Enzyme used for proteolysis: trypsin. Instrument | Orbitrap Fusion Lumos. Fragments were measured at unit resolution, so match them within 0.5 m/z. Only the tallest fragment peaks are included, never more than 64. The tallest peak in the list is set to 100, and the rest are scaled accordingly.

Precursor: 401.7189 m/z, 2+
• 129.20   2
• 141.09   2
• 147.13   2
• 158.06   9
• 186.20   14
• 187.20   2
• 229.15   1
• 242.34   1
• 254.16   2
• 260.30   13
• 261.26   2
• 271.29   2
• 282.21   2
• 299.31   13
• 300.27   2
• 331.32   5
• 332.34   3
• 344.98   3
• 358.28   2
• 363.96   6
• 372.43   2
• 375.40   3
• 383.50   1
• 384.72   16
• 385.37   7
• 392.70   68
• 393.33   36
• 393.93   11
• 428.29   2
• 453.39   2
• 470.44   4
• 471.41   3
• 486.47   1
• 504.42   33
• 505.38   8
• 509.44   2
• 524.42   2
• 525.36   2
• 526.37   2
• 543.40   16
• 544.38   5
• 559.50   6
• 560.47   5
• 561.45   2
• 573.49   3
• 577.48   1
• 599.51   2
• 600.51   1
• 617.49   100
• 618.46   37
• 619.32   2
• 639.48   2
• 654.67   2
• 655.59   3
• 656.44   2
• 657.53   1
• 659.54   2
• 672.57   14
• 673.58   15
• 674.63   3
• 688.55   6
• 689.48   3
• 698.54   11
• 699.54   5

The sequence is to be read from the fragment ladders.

Since the precursor at m/z 401.7189 has charge 2+, its neutral mass is 801.423 Da.

y ions read from the C-terminal end; the starting point is water plus a proton (19.018):
y2 260.30: +241.28 = a gap that fits K/Q + L/I (order open)
y3 375.40: +115.10 = D
y4 504.42: +129.02 = E
y5 617.49: +113.07 = L/I
y6 688.55: +71.06 = A
Interval from the last y ion to the full peptide (MH+): 113.88 = N

The b ladder begins at 1.007 (a proton) and is read from the N-terminus:
b2 186.20: +185.19 = a gap that fits A + N, or G + K/Q (order open)
b3 299.31: +113.11 = L/I
b5 543.40: +244.09 = a gap that fits D + E, or F + P, or L/I + M, or M(+15.99) + P (order open)
b6 656.44: +113.04 = L/I
Final b -> MH+ less water: 127.98 = K/Q

The matched peptide is NALEDIK, calculated mass 801.423 Da. The mass differences alone cannot distinguish L from I or K from Q.

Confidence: firm
Interpreted peaks: {"y1-H2O": 129.20, "b2": 186.20, "y2": 260.30, "a3": 271.29, "b3": 299.31, "y3": 375.40, "p-H2O++": 392.70, "y4": 504.42, "y4 M+1": 505.38, "b5-NH3": 526.37, "b5": 543.40, "b5 M+1": 544.38, "y5": 617.49, "y5 M+1": 618.46, "b6": 656.44, "y6": 688.55, "y6 M+1": 689.48}